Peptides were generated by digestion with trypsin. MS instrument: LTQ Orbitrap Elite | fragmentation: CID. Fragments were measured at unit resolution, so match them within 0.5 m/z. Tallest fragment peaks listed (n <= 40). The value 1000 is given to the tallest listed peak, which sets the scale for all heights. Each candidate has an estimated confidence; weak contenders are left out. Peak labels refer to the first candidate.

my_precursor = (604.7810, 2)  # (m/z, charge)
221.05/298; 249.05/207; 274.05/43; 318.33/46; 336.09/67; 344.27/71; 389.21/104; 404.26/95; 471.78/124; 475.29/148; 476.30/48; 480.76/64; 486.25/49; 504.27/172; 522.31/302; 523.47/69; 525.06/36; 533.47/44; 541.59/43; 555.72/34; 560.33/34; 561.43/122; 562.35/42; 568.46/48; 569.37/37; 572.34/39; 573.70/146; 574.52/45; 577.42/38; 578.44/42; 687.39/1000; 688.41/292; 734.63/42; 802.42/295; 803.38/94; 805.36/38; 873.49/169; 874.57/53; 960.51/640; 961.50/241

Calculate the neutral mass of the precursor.
In daltons, 1207.547, from (m/z − 1.00728) × 2.

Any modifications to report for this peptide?
No modifications to list.

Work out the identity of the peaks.
404.26 y4 | 475.29 y5 +A | 687.39 y7 +PD | 344.27 y7++ | 802.42 y8 +D | 873.49 y9 +A | 960.51 y10 +S | 480.76 y10++ | 249.05 b2 +TF | 336.09 b3 +S | 522.31 b5 +AD | 805.36 b8 +PDA | 572.34 y6-H2O | 471.78 y10-H2O++ | 318.33 b3-H2O | 389.21 b4-H2O | 504.27 b5-H2O | 221.05 a2 | 476.30 y5 isotope | 523.47 b5 isotope | 688.41 y7 isotope | 803.38 y8 isotope | 874.57 y9 isotope | 961.50 y10 isotope

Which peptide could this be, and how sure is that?
TFSADPDAGATR
Posterior probability: 0.99